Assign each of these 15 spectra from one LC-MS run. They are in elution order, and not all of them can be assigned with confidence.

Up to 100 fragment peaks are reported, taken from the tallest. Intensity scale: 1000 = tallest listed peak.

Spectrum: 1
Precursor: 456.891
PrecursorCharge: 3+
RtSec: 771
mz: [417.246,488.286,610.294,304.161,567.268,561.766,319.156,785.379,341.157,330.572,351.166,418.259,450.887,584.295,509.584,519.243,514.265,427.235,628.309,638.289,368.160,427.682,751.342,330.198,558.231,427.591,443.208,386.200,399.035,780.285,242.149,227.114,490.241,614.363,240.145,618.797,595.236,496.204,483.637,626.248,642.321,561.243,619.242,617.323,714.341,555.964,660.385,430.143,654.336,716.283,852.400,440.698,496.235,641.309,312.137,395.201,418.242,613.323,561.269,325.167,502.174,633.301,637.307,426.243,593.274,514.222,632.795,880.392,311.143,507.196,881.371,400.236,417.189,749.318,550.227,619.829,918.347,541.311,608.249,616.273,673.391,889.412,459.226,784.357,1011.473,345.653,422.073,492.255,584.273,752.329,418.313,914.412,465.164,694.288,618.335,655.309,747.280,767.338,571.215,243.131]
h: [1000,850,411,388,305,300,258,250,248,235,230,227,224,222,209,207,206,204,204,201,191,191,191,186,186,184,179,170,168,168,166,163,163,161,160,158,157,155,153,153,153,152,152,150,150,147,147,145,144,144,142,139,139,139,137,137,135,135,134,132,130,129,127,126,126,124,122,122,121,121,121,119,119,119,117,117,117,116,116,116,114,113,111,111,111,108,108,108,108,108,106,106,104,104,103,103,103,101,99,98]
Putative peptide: NSRPEAN[Ammonia-loss]EALER
Chance of being right: 0.90
Runners-up: nothing close
Fragment ions: 304.161 is y2, 319.156 is b6-H2O++, 341.157 is b3-NH3, 368.160 is b7-NH3++, 417.246 is y3, 450.887 is precursor-H2O+++, 488.286 is y4, 584.273 is b5, 584.295 is y10++, 595.236 is int. PEAN[Ammonia-loss]EA, 617.323 is y5, 618.797 is y11-H2O++, 637.307 is b6-H2O, 638.289 is b6-NH3, 655.309 is b6, 714.341 is y6, 752.329 is b7, 785.379 is y7, 881.371 is b8, 914.412 is y8, 1011.473 is y9

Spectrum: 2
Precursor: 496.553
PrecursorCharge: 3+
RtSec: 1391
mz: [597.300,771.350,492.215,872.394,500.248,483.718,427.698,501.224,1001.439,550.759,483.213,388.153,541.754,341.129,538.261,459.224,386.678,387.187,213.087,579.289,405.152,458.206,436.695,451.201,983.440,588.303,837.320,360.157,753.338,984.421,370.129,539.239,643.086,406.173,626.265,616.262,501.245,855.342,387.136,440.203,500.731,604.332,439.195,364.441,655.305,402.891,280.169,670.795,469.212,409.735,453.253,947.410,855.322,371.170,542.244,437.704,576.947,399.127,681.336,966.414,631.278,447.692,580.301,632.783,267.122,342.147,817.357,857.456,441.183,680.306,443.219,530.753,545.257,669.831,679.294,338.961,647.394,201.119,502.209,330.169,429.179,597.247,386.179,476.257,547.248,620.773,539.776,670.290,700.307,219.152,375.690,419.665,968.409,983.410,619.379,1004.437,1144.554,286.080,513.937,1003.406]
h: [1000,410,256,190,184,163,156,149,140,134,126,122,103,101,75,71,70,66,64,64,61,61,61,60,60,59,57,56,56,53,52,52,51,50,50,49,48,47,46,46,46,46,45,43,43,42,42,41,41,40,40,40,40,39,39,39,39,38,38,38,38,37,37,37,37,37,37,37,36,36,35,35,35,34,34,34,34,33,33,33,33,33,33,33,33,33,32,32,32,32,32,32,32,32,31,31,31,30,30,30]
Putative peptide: [Glu->pyro-Glu]-EEFVETC[Propionamide]PSEHK
Chance of being right: 0.75
Runners-up: none of these (prob. 0.25)
Fragment ions: 213.087 is a2, 330.169 is int. VET, 360.157 is a3, 386.179 is y6++, 388.153 is b3, 427.698 is y7-H2O++, 436.695 is y7++, 469.212 is b4-H2O, 483.213 is y4-NH3, 492.215 is y8-H2O++, 500.248 is y4, 501.224 is y8++, 541.754 is y9-H2O++, 542.244 is y9-NH3++, 550.759 is y9++, 579.289 is y5-H2O, 597.300 is y5, 616.262 is b5, 680.306 is y11-NH3++, 753.338 is y6-H2O, 771.350 is y6, 872.394 is y7, 983.440 is y8-H2O, 984.421 is y8-NH3, 1001.439 is y8

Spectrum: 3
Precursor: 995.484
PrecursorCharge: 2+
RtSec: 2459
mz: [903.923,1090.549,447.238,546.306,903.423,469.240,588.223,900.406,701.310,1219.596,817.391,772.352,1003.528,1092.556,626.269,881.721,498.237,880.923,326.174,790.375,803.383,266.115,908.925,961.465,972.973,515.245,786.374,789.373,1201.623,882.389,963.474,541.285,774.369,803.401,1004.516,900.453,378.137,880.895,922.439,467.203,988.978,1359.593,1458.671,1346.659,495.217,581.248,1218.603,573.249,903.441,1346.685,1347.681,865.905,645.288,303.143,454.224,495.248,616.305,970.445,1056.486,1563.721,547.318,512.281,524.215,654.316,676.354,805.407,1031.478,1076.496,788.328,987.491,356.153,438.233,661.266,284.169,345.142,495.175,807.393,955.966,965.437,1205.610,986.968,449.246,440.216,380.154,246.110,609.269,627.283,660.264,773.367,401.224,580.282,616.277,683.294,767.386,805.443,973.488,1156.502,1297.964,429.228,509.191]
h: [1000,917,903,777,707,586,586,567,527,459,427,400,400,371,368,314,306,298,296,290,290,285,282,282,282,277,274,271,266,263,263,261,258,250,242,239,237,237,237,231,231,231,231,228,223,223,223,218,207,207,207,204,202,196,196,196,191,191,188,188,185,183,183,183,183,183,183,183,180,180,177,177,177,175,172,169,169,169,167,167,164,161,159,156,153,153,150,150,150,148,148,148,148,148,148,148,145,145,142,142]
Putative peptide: AIGS[Formyl]ASEGAQSSLQEVYHK
Chance of being right: 0.55
Runners-up: AIGSAS[Formyl]EGAQSSLQEVYHK (prob. 0.10); [Formyl]-AIGSASEGAQSSLQEVYHK (prob. 0.10); none of these (prob. 0.25)
Fragment ions, taking the likeliest candidate: 284.169 is y2, 345.142 is int. ASEG, 429.228 is y3-H2O, 447.238 is y3, 515.245 is b6, 546.306 is y4, 626.269 is b7-H2O, 683.294 is b8-H2O, 701.310 is b8, 772.352 is b9, 773.367 is y14-NH3++, 786.374 is y6-NH3, 803.401 is y6, 817.391 is y15++, 865.905 is y16-H2O++, 882.389 is b10-H2O, 900.406 is b10, 903.423 is y17++, 903.923 is y17++ 13C, 922.439 is b18++, 986.968 is precursor-NH3++, 1003.528 is y8, 1090.549 is y9, 1218.603 is y10, 1346.659 is y12, 1458.671 is y13-NH3

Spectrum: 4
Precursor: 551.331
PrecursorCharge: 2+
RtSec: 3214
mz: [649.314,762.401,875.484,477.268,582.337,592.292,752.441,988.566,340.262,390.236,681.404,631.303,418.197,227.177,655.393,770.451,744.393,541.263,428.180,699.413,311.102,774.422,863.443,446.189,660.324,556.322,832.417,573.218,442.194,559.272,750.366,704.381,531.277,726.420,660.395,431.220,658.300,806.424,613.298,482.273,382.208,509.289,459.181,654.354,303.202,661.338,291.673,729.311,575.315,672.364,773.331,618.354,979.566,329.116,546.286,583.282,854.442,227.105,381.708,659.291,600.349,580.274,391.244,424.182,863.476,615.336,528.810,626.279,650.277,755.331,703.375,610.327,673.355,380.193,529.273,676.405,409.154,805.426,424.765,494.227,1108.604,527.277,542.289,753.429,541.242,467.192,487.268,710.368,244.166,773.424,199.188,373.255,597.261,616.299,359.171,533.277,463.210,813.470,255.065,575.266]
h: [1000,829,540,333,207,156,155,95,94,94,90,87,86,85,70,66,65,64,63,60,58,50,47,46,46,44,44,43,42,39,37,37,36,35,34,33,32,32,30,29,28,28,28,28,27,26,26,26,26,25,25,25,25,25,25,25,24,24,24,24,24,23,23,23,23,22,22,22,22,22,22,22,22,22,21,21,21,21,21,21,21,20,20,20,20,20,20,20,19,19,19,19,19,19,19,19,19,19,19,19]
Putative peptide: LLIIGN[Deamidated]SSVGK
Chance of being right: 0.35
Runners-up: LLLIGN[Deamidated]SSVGK (prob. 0.30); ILIIGN[Deamidated]SSVGK (prob. 0.30)
Fragment ions, taking the likeliest candidate: 227.177 is b2, 303.202 is y3, 340.262 is b3, 381.708 is y8++, 390.236 is y4, 477.268 is y5, 575.266 is y6-NH3, 592.292 is y6, 631.303 is y7-H2O, 649.314 is y7, 744.393 is y8-H2O, 762.401 is y8, 875.484 is y9, 988.566 is y10

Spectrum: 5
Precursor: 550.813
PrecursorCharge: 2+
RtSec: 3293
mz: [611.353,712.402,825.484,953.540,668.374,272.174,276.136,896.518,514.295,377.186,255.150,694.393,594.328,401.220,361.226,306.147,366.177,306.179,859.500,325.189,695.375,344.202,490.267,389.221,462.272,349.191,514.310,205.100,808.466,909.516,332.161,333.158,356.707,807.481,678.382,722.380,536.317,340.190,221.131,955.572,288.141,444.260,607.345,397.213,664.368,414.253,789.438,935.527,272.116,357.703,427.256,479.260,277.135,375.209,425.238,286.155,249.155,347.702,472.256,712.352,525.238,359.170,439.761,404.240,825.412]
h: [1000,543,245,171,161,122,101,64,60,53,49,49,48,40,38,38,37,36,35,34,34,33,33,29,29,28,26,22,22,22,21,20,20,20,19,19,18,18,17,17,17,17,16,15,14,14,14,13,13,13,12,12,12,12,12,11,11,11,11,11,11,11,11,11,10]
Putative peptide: FGALTPLEPR
Chance of being right: 0.99
Runners-up: nothing close
Fragment ions: 205.100 is b2, 255.150 is y2-NH3, 272.174 is y2, 276.136 is b3, 306.179 is y5++, 340.190 is int. PLE, 347.702 is y6-H2O++, 356.707 is y6++, 361.226 is a4, 389.221 is b4, 401.220 is y3, 404.240 is y7-H2O++, 439.761 is y8-H2O++, 462.272 is a5, 472.256 is b5-H2O, 490.267 is b5, 514.295 is y4, 594.328 is y5-NH3, 611.353 is y5, 694.393 is y6-H2O, 695.375 is y6-NH3, 712.402 is y6, 807.481 is y7-H2O, 808.466 is y7-NH3, 825.484 is y7, 896.518 is y8, 935.527 is y9-H2O, 953.540 is y9

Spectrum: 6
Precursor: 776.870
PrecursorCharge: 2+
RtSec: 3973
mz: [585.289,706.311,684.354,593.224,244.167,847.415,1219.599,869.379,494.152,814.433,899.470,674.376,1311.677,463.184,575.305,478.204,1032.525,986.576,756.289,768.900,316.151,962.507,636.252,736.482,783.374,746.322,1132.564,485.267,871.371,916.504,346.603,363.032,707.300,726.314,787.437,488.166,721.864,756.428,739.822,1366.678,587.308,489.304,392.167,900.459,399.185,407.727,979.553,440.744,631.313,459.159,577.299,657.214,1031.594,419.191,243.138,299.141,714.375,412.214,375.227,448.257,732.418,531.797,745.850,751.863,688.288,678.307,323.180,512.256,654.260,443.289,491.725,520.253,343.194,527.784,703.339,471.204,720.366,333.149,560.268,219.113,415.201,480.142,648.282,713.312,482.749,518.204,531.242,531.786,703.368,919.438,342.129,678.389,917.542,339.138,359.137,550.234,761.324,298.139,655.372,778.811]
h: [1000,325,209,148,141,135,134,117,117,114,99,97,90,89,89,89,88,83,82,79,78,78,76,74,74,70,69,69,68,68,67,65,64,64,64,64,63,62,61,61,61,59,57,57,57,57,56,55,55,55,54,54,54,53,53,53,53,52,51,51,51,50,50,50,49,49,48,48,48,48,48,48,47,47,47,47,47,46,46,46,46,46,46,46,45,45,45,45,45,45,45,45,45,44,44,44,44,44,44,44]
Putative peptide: VLC[Trioxidation]GGDIYVPEDPK
Chance of being right: 0.80
Runners-up: none of these (prob. 0.20)
Fragment ions: 244.167 is y2, 342.129 is int. PED, 415.201 is y7-H2O++, 471.204 is y4-NH3, 478.204 is b5, 585.289 is y5, 593.224 is b6, 684.354 is y6, 688.288 is b7-H2O, 706.311 is b7, 847.415 is y7, 869.379 is b8, 1132.564 is y10

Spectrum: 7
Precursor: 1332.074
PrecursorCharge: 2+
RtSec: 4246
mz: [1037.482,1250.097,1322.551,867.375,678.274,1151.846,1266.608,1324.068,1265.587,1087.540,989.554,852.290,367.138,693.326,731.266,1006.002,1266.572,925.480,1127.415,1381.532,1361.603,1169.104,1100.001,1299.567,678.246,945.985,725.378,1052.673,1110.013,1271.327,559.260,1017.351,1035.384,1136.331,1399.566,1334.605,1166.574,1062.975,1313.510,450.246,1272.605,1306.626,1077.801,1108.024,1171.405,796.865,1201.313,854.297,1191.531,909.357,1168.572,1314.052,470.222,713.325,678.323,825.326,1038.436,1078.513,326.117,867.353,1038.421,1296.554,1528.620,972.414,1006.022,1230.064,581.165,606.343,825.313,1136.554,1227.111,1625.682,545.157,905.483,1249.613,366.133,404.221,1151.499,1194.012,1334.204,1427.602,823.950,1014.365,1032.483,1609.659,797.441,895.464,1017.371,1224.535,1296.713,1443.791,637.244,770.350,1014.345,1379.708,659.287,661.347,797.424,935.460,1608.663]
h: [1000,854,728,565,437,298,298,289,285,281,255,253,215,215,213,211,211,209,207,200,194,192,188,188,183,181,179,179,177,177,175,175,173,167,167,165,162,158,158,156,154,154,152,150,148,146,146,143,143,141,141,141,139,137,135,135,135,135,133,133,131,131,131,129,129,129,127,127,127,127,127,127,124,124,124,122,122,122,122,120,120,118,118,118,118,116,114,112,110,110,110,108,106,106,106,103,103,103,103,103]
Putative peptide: ESFEGQM[Oxidation]TEDNIEVGIC[Propionamide]NEAGFR selected as M+1
Chance of being right: 0.45
Runners-up: ESFEGQM[Oxidation]TEDN[Deamidated]IEVGIC[Propionamide]NEAGFR (prob. 0.30); ESFEGQ[Deamidated]M[Oxidation]TEDNIEVGIC[Propionamide]NEAGFR (prob. 0.05); none of these (prob. 0.20)
Fragment ions, taking the likeliest candidate: 450.246 is y4, 678.274 is b6, 693.326 is y6, 825.313 is b7, 867.375 is y7, 1037.482 is y9, 1136.554 is y10, 1265.587 is y11, 1299.567 is precursor-CH4SO++, 1322.551 is precursor-H2O++, 1608.663 is b14-NH3, 1609.659 is b14-NH3 13C, 1625.682 is b14

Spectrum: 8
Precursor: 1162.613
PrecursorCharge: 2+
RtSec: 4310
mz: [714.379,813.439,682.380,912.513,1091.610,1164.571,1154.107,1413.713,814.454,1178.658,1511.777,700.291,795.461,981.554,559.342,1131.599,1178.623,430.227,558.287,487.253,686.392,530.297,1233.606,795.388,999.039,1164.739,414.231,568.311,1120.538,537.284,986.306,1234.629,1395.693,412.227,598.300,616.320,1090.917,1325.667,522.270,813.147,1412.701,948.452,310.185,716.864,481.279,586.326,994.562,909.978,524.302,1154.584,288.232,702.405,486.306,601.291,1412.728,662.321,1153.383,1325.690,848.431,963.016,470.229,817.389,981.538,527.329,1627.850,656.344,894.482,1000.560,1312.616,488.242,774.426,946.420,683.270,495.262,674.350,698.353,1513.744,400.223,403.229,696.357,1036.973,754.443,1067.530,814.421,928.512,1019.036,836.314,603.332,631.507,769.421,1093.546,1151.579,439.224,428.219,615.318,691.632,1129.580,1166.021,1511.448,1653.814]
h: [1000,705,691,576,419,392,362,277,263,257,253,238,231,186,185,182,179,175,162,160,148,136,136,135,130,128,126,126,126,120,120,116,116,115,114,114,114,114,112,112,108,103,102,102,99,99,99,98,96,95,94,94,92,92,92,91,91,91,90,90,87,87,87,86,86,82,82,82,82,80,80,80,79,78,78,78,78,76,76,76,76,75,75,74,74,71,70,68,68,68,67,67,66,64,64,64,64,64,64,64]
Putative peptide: SALQSAGVVVSM[Oxidation]SPAQLGTTIYK
Chance of being right: 0.99
Runners-up: nothing close
Fragment ions: 400.223 is b4, 470.229 is b5-NH3, 487.253 is b5, 524.302 is y4, 530.297 is a6, 558.287 is b6, 568.311 is int. PAQLGT, 615.318 is b7, 682.380 is y6, 696.357 is b8-H2O, 698.353 is y13-NH3++, 714.379 is b8, 795.461 is y7, 813.439 is b9, 912.513 is b10, 963.016 is y19++, 981.538 is b11-H2O, 994.562 is y9, 1091.610 is y10, 1154.107 is precursor-NH3++, 1178.658 is y11, 1233.606 is b13, 1325.667 is y12, 1395.693 is y13-NH3, 1412.701 is y13, 1511.777 is y14

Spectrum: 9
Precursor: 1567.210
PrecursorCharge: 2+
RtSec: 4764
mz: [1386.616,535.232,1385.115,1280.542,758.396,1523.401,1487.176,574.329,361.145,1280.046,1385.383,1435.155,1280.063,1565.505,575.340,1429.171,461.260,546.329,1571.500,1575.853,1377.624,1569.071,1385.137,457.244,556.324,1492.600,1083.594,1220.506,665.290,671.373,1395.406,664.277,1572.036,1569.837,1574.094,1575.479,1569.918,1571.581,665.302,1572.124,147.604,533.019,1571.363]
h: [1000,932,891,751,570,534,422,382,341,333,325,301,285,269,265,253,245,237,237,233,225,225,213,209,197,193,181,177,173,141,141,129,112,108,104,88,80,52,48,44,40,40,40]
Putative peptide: YTVPLPSPVQDSENLSGESGTFYEGTDDK selected as M+1
Chance of being right: 0.55
Runners-up: YTVPLPSPVQDSEN[Deamidated]LSGESGTFYEGTDDK (prob. 0.25); YTVPLPSPVQ[Deamidated]DSENLSGESGTFYEGTDDK (prob. 0.05)
Fragment ions, taking the likeliest candidate: 535.232 is y5, 664.277 is y6, 671.373 is b6, 758.396 is b7, 1280.046 is y24++, 1280.542 is y24++ 13C, 1385.115 is y26++, 1492.600 is y14

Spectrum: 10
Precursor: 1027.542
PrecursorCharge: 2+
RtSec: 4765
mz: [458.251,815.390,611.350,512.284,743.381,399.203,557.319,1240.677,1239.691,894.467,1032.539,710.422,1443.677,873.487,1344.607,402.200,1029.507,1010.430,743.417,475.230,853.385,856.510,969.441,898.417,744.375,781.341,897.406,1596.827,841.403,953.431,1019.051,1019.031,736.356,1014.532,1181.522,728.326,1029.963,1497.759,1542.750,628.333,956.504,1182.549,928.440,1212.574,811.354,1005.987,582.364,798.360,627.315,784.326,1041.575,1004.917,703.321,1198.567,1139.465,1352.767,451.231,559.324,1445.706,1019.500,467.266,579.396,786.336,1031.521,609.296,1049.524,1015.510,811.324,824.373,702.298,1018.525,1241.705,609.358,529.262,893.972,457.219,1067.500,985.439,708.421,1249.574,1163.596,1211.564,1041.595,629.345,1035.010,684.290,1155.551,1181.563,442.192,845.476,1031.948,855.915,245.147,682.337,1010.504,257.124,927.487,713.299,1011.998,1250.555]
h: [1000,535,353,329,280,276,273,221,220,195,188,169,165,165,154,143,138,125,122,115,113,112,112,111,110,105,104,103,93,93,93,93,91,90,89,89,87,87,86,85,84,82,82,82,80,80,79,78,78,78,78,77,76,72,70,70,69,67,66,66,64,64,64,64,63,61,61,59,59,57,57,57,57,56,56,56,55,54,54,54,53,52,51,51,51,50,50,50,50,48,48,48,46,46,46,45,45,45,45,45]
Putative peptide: STNVGDQLPTGQLSVVPWR
Chance of being right: 0.90
Runners-up: nothing close
Fragment ions: 402.200 is b4, 442.192 is b5-NH3, 458.251 is y3, 512.284 is y9-H2O++, 557.319 is y4, 611.350 is y11-H2O++, 684.290 is b7-H2O, 702.298 is b7, 743.417 is y6, 798.360 is b8-NH3, 815.390 is b8, 856.510 is y7, 1018.525 is precursor-H2O++, 1019.031 is precursor-NH3++, 1041.575 is y9, 1181.563 is b12-NH3, 1198.567 is b12, 1239.691 is y11, 1352.767 is y12, 1497.759 is b15, 1596.827 is b16

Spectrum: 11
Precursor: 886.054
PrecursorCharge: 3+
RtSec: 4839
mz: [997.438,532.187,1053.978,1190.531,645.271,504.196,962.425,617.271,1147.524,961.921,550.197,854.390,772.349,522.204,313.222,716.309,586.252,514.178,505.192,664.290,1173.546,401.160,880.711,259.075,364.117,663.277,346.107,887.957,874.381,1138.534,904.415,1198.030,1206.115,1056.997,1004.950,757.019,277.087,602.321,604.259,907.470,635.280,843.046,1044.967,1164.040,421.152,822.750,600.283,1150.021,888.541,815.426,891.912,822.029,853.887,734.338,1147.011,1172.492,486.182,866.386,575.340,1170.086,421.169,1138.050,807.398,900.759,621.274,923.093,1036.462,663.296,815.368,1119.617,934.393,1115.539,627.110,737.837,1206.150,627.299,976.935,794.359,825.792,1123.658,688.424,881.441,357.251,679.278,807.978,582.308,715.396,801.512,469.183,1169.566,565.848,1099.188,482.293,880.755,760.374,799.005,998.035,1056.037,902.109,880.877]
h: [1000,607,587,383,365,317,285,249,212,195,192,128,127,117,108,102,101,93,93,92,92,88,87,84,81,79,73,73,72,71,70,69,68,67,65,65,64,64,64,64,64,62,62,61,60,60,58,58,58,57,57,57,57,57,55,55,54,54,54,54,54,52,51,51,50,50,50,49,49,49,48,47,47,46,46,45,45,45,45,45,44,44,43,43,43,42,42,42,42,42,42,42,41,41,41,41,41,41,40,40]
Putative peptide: EM[Oxidation]SWIADTYASTIGHYDINAHAC[Propionamide]
Chance of being right: 0.90
Runners-up: nothing close
Fragment ions: 259.075 is b2-H2O, 277.087 is b2, 346.107 is b3-H2O, 364.117 is b3, 401.160 is y3, 421.152 is int. M[Oxidation]SW, 522.204 is a4, 532.187 is b4-H2O, 550.197 is b4, 586.252 is y10++, 645.271 is b5-H2O, 663.277 is b5, 716.309 is b6-H2O, 772.349 is y14++, 853.887 is y15++, 904.415 is y16++, 961.921 is y17++, 962.425 is y17++ 13C, 997.438 is y18++, 1044.967 is y19-H2O++, 1053.978 is y19++, 1147.011 is y20++, 1190.531 is y21++

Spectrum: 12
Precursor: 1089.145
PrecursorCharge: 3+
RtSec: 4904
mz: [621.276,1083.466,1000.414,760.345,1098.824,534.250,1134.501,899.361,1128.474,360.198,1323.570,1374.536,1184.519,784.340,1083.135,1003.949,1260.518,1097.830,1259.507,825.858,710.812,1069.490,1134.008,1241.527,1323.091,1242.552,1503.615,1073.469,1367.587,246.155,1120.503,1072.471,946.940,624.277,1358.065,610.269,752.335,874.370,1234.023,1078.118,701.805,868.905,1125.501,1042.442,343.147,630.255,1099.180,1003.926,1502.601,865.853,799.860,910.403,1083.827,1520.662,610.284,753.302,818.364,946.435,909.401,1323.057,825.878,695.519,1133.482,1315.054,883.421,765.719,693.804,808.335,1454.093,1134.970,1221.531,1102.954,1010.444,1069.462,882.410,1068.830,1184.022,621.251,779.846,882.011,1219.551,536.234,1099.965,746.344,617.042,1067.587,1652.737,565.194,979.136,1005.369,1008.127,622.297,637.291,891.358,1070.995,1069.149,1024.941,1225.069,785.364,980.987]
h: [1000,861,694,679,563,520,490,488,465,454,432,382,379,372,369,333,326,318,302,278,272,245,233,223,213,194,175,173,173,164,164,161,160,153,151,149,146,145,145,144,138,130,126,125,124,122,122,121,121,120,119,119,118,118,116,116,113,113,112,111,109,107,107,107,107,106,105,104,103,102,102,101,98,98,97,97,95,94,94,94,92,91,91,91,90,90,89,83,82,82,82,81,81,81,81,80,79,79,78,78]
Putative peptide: VSQGHN[Deamidated]GDLYFSNVMLQDMQTDYSC[Propionamide]NAR
Chance of being right: 0.90
Runners-up: nothing close
Fragment ions: 246.155 is y2, 360.198 is y3, 534.250 is y4, 610.269 is b11++, 621.251 is y10-H2O++, 621.276 is y5, 624.277 is b6, 630.255 is y10++, 701.805 is b13-H2O++, 710.812 is b13++, 760.345 is b14++, 784.340 is y6, 808.335 is y13++, 825.858 is b15++, 882.410 is b16++, 899.361 is y7, 909.401 is b9, 910.403 is b9 13C, 946.435 is b17++, 946.940 is b17++ 13C, 1000.414 is y8, 1003.949 is b18++, 1069.462 is b19++, 1072.471 is b10, 1073.469 is b10 13C, 1083.135 is precursor-H2O+++, 1083.466 is precursor-NH3+++, 1128.474 is y9, 1133.482 is b20++, 1184.022 is b21++, 1219.551 is b11, 1241.527 is b22++, 1259.507 is y10, 1260.518 is y10 13C, 1323.057 is b23++, 1358.065 is b24-NH3++, 1374.536 is y11, 1502.601 is y12, 1503.615 is y12 13C

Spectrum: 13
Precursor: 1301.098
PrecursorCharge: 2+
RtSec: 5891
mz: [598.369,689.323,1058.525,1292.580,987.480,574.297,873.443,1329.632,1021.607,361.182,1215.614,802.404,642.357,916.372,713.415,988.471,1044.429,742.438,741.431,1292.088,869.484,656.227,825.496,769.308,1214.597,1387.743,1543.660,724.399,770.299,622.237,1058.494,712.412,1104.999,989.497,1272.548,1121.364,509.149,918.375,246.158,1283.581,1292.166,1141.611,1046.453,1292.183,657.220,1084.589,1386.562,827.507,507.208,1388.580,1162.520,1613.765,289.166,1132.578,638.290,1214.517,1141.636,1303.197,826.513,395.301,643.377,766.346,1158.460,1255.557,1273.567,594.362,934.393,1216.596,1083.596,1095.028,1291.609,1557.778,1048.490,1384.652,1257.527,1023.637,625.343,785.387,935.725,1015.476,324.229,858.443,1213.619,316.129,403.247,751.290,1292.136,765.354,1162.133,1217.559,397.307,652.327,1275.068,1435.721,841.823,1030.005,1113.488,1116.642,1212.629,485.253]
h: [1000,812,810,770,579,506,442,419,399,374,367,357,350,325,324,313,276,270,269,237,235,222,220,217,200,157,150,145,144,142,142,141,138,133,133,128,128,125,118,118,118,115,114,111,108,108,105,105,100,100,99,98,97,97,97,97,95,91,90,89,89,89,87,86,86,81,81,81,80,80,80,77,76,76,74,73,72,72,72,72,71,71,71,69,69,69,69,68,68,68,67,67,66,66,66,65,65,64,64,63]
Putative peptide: IYDDDFFQN[Deamidated]LDGVANALDNVDAR
Chance of being right: 0.45
Runners-up: IYDDDFFQNLDGVANALDNVDAR selected as M+1 (prob. 0.40); none of these (prob. 0.15)
Fragment ions, taking the likeliest candidate: 246.158 is y2, 361.182 is y3, 507.208 is b4, 509.149 is int. YDDD, 574.297 is y5, 622.237 is b5, 689.323 is y6, 751.290 is b6-H2O, 769.308 is b6, 785.387 is y7-NH3, 802.404 is y7, 873.443 is y8, 916.372 is b7, 987.480 is y9, 1044.429 is b8, 1058.525 is y10, 1214.597 is y12, 1272.548 is b10, 1292.088 is precursor-H2O++, 1292.580 is precursor-NH3++, 1329.632 is y13, 1543.660 is b13, 1557.778 is y15

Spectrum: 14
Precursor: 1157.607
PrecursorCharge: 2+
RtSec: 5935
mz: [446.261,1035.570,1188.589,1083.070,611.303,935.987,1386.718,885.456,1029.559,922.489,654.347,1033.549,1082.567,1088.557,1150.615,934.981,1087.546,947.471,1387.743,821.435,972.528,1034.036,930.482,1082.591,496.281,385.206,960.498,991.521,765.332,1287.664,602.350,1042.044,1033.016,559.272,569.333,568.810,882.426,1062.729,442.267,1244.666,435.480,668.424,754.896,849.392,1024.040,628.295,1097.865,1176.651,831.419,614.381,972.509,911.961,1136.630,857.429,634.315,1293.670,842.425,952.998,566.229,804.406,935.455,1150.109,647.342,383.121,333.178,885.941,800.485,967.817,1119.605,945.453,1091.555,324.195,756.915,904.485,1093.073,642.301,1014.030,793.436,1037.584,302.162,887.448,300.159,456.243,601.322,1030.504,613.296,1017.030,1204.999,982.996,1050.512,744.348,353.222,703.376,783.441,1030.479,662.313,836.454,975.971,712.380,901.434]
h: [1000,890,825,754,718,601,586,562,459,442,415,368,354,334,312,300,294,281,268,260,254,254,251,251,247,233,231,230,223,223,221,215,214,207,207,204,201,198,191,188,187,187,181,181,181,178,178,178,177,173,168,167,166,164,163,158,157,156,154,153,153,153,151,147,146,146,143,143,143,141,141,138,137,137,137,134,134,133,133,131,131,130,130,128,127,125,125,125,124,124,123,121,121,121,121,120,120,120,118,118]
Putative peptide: IPADVDPLTITSSLSSDGVLTVN
Chance of being right: 0.99
Runners-up: nothing close
Fragment ions: 333.178 is y3, 446.261 is y4, 496.281 is b5, 602.350 is y6, 611.303 is b6, 804.406 is y8, 821.435 is b8, 904.485 is b9-H2O, 922.489 is b9, 1035.570 is b10, 1091.555 is y11, 1136.630 is b11

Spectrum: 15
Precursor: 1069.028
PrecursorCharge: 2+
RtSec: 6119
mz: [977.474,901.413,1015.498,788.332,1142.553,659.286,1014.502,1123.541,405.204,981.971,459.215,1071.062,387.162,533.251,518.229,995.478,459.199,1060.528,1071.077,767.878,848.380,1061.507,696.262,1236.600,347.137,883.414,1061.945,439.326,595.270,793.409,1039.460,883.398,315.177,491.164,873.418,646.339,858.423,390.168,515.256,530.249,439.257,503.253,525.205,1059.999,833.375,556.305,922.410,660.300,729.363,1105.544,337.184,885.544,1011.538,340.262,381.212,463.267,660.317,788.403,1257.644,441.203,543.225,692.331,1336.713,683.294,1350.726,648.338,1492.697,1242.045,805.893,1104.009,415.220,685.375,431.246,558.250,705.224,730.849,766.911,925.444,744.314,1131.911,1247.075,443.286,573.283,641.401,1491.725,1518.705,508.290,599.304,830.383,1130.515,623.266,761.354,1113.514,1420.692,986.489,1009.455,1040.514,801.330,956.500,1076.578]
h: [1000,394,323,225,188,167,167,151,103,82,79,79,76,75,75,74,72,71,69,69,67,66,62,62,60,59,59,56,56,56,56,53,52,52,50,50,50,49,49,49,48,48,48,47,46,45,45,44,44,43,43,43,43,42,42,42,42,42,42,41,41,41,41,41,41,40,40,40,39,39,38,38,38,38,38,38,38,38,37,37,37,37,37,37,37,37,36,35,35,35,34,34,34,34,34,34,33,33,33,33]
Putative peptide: DTELAEELLQW[Oxidation]FLQEEK
Chance of being right: 0.90
Runners-up: nothing close
Fragment ions: 405.204 is y3, 415.220 is int. TELA, 441.203 is b4-H2O, 459.215 is b4, 515.256 is y4-H2O, 530.249 is b5, 533.251 is y4, 646.339 is y5, 659.286 is b6, 788.332 is b7, 793.409 is y6, 873.418 is a8, 883.398 is b8-H2O, 901.413 is b8, 977.474 is y7-H2O, 995.478 is y7, 1014.502 is b9, 1059.999 is precursor-H2O++, 1105.544 is y8-H2O, 1123.541 is y8, 1142.553 is b10, 1491.725 is b12

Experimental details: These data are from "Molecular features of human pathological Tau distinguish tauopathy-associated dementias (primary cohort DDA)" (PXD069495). The sample is from Homo sapiens. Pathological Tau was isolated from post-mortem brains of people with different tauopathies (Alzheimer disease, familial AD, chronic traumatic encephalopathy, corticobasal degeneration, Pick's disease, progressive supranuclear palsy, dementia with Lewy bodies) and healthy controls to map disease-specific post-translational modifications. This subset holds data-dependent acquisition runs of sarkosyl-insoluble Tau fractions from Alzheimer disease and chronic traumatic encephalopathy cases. Conditions of this sample: material: cerebral cortex; clinical group: chronic traumatic encephalopathy; extract: sarkosyl-insoluble fraction. Proteolysis was carried out with trypsin. Mass spectrometer used: timsTOF Pro.